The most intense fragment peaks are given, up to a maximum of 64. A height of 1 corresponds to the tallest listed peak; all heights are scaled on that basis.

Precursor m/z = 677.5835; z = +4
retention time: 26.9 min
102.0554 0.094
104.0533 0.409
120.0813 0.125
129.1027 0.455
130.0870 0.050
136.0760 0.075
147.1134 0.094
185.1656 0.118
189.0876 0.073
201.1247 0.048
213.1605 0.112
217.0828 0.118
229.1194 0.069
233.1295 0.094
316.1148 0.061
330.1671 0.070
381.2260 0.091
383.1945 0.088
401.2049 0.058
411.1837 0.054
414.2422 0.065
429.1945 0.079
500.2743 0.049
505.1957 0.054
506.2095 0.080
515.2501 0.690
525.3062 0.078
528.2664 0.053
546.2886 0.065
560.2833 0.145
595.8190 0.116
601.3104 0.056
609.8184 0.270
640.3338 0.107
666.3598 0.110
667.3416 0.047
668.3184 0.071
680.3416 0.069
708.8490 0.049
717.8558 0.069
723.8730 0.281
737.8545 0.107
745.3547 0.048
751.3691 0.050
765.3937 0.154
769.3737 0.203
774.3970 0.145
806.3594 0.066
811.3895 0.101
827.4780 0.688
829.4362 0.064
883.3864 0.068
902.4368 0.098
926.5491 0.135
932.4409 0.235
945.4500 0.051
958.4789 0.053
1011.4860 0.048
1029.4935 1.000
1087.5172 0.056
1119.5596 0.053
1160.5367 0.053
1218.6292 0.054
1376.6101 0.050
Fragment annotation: y1 +K at 147.1134 | y4 +SYK at 525.3062 | y5 +D at 640.3338 | y6 +E at 769.3737 | y7 +Y at 932.4409 | y8 +P at 1029.4935 | y8^2 at 515.2501 | y9 +M at 1160.5367 | y11 +DT at 1376.6101 | y12^2 +I at 745.3547 | b4 at 506.2095 | b7 +GDK at 806.3594 | b10 +TVL at 1119.5596 | b10^2 at 560.2833 | b11 +V at 1218.6292 | b11^2 at 609.8184 | b12^2 +I at 666.3598 | b13^2 +D at 723.8730 | b14^2 +T at 774.3970 | y1-H2O at 129.1027 | y1-NH3 at 130.0870 | y6-H2O at 751.3691 | y8-H2O at 1011.4860 | b11-NH3^2 at 601.3104 | b14-H2O^2 at 765.3937 | int. VL-CO at 185.1656 | int. DT-CO at 189.0876 | int. TV at 201.1247 | int. VL at 213.1605 | int. DT at 217.0828 | int. ID at 229.1194 | int. IDT at 330.1671 | int. PYED at 505.1957 | imm(E) at 102.0554 | imm(M) at 104.0533 | imm(Y) at 136.0760
Match: KMMDGDKTVLVIDTMPYEDSYKK - 0.99
Modifications: none
Theoretical neutral mass: 2706.2955 Da
Mass error: +3.5 ppm
Share of listed intensity explained: 68%
Bond coverage: 13 of 22
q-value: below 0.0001
Protein: Rhodanese-like domain protein (DVU_2752, Q727V2)
Position in protein: 59-81
Observed mass: 2706.305 Da
Order taken from the database: K1-D4, G5-K7, T8-L10, S20-K22

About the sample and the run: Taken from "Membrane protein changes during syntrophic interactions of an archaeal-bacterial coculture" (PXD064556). Species listed for the study: Nitratidesulfovibrio vulgaris str. Hildenborough and Methanococcus maripaludis S2. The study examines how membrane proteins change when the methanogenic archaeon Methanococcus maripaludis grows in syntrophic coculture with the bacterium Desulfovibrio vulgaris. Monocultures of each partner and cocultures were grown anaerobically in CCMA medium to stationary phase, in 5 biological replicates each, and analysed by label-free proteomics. Sample details: material: whole cells; medium: CCMA medium, anaerobic, 37 °C; time: stationary phase. Protein digestion was performed with trypsin. Mass spectrometer: Orbitrap Exploris 480. Fragmentation method: HCD.